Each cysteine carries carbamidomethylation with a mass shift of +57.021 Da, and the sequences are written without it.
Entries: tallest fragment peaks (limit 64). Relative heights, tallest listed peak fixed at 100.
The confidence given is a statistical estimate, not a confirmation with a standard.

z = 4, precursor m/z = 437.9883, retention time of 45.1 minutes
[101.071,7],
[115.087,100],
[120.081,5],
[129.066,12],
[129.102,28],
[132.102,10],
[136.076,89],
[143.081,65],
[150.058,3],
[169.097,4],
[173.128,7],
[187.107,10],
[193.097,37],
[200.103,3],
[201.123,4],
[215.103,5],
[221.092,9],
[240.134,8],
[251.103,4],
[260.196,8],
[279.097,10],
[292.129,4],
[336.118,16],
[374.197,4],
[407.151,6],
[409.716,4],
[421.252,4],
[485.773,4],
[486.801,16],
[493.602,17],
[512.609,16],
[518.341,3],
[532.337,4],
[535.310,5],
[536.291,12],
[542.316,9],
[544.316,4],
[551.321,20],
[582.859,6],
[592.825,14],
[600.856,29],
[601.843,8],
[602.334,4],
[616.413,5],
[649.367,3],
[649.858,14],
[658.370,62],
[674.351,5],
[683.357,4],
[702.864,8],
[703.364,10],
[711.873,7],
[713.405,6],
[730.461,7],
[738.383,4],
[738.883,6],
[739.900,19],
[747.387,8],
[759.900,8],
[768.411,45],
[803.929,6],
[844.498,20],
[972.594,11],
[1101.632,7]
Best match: AAAGYDVEKNNSRIKL 99%
Mods: none | Theoretical neutral mass: 1747.9217 Da | Precursor error: +1.4 ppm | Bond coverage: 12 of 15 | Stretches of unproven order: S12-I14
Peaks accounted for: y1 at 132.102, y2 at 260.196, y5 at 616.413, y6 at 730.461, y7 at 844.498, y8 at 972.594, y8 2+ at 486.801, y9 at 1101.632, y9 2+ at 551.321, y10 2+ at 600.856, y11 2+ at 658.370, y12 2+ at 739.900, y12 3+ at 493.602, y13 2+ at 768.411, y13 3+ at 512.609, y14 2+ at 803.929, y14 3+ at 536.291, b2 at 143.081, y9-H2O 2+ at 542.316, y11-H2O 2+ at 649.367, y11-NH3 2+ at 649.858, y13-NH3 2+ at 759.900, a2 at 115.087, internal AG-CO at 101.071, internal AG at 129.066, internal DV-CO at 187.107, internal GY-CO at 193.097, internal AAG at 200.103, internal DV at 215.103, internal GY at 221.092, internal YD-CO at 251.103, internal YD at 279.097, internal AGY at 292.129, internal GYD at 336.118, imm Y at 136.076

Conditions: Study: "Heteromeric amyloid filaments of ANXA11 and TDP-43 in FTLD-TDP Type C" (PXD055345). Source species: Homo sapiens. Recorded for this sample: material: prefrontal cortex, sarkosyl-insoluble filament extract; clinical group: FTLD-TDP type C; extract: sarkosyl-insoluble, chymotrypsin digest; fraction: 2. Peptides were produced with chymotrypsin as the protease. The peptide ions were fragmented by HCD; the mass spectrometer was Q Exactive Plus.